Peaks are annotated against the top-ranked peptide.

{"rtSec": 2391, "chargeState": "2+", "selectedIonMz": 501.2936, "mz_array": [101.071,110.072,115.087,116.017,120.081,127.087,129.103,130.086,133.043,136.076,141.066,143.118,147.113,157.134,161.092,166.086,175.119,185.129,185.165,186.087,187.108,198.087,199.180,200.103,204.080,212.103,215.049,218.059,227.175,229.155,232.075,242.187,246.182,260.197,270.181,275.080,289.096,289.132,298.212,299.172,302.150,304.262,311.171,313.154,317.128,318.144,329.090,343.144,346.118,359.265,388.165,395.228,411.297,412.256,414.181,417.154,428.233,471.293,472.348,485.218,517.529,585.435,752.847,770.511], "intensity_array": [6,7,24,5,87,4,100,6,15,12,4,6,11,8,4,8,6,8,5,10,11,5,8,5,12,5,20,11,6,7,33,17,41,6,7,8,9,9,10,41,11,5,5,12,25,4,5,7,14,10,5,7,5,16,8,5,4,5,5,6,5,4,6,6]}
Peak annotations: C(cam) immonium at 133.043 | a2 at 204.080 | y2-17 at 229.155 | b2 at 232.075 | y2 at 246.182 | b3-17 at 329.090 | b3 at 346.118 | y3 at 359.265 | b4 at 417.154 | y4 at 472.348 | y5 at 585.435 | y7 at 770.511
ID: AC(+57.02)NALLLKV (99%)
Modified residues: carbamidomethylation on C2 | Chemical formula: C44H80N12O12S | Precursor mass error: -1.3 ppm | Intensity explained: 20% | Bond coverage: 6 of 8 | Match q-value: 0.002 | Precursor neutral mass: 1000.573 Da

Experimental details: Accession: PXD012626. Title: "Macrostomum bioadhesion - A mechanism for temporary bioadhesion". Sample origin: Macrostomum lignano. Conditions of this sample: strain: DV1. The digestion used trypsin. Run on Q Exactive, fragmented with HCD.